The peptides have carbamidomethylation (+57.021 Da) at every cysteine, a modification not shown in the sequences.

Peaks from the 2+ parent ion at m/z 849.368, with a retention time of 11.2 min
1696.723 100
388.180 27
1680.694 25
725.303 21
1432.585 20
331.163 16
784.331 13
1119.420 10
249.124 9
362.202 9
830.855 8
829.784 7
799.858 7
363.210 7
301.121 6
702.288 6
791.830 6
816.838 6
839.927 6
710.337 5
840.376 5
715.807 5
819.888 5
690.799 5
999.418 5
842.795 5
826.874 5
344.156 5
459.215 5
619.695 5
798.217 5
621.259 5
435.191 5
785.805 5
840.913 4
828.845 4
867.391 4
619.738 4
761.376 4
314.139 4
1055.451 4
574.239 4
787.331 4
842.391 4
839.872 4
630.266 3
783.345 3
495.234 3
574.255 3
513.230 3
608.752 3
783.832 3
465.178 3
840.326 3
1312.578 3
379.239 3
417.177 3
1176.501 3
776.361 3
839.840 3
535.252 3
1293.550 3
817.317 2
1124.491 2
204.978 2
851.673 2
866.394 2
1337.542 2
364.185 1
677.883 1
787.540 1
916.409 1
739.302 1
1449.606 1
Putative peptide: TFICSEKEEDAGPTN (prob. 99%)
Monoisotopic mass: 1696.7250 Da
Share of listed intensity explained: 27%
Cleavages seen: 9 of 14
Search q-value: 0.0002
Protein: Phosphoenolpyruvate carboxykinase [GTP] (pckG, B2URF0)
Location: 75-89
Organism: Akkermansia muciniphila
Specificity: one end was not made by the enzyme
Stretches of unproven order: T1-F2, S5-K7, P13-T14
Ions assigned: 249.124 is b2; 314.139 is y3-NH3; 331.163 is y3; 362.202 is b3; 388.180 is y4; 459.215 is y5; 574.239 is y6; 725.303 is y13 2+; 783.345 is b14 2+; 840.376 is prec-H2O 2+; 866.394 is b7; 1124.491 is b9; 1176.501 is y11; 1293.550 is b11-NH3; 1432.585 is y13-NH3; 1449.606 is y13

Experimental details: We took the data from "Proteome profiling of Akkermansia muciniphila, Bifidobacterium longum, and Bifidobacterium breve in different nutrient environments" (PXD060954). Biological source: Akkermansia muciniphila ATCC BAA-835. The study asks how glycans shape growth and protein expression of Akkermansia muciniphila, Bifidobacterium breve and Bifidobacterium longum in monoculture and pairwise co-culture. Cultures were grown anaerobically for 24 h in BHI base medium alone or with glucose + N-acetylglucosamine, mucin or arabinoxylan, with three biological replicates each, and analysed by label-free proteomics. Conditions of this sample: strain: ATCC BAA-835; treatment: monoculture; medium: BHI base medium; material: cell pellet; time: 24 h. Cleavage enzyme: trypsin. Acquisition was done on timsTOF Pro.